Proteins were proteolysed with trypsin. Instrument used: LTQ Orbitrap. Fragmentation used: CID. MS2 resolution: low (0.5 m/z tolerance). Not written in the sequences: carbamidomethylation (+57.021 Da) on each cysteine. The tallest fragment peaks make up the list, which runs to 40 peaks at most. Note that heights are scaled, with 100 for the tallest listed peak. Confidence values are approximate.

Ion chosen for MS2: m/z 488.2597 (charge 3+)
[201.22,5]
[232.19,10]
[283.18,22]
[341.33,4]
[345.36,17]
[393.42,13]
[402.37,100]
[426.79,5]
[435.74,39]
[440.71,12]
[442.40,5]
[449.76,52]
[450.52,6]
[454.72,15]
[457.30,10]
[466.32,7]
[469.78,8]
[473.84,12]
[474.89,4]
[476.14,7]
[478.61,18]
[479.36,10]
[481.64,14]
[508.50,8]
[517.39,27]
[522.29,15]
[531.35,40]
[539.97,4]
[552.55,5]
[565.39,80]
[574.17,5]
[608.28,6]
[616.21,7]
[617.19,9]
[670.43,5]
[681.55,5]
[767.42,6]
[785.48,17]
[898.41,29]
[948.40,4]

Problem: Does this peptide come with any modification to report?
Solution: No.

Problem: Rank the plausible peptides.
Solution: TPDKLDDIYGIGR 0.99

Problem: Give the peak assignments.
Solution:
mz,ion
232.19,y2
283.18,y5++
345.36,y3
393.42,b7++
402.37,y4
440.71,b8-H2O++
442.40,b4
449.76,b8++
454.72,y8++ or y12+++
522.29,b9-H2O++
531.35,b9++
565.39,y5
670.43,b6
681.55,y12++
767.42,b7-H2O
785.48,b7
898.41,b8

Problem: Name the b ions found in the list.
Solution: b4, b6, b7, b8 and b9.